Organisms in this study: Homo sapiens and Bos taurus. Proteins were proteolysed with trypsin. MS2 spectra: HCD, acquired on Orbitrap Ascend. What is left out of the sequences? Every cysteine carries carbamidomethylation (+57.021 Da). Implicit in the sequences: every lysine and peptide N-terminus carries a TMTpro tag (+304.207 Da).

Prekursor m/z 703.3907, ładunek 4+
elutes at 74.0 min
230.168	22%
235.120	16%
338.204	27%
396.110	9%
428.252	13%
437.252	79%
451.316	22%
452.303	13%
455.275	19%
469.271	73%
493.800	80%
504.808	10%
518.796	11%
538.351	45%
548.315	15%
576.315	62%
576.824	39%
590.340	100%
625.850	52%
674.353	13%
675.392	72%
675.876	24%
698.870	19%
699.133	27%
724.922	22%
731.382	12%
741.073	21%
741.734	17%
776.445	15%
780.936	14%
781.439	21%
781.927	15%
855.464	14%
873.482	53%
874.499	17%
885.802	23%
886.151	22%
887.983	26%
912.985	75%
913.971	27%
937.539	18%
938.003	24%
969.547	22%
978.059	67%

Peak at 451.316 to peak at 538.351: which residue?
The difference is 87.035, which corresponds to serine (S), residue mass 87.032.

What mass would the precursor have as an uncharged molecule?
By the relation M = (m/z − 1.00728) × 4, M is 2809.534 Da.

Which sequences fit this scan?
GLDIPHVDVVVNFDIPTHSK
Posterior probability: 0.99

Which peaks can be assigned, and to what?
y3(2+) 338.204
y5-H2O(2+) 428.252
y5(2+) 437.252
y1 451.316
b6(2+) 469.271
y6(2+) 493.800
b7(2+) 518.796
y2 538.351
b8(2+) 576.315
b3 590.340
b9(2+) 625.850
b10(2+) 675.392
p-NH3(4+) 699.133
b11(2+) 724.922
y17(3+) 741.073
y4 776.445
y11(2+) 780.936
y11(2+) 13C 781.439
b12(2+) 781.927
b13(2+) 855.464
y13(2+) 887.983
b14(2+) 912.985
b6 937.539
b15(2+) 969.547

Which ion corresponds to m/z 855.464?
m/z 855.464 is labelled b13(2+), which refers to the first 13 residues (GLDIPHVDVVVNF), charge 2+.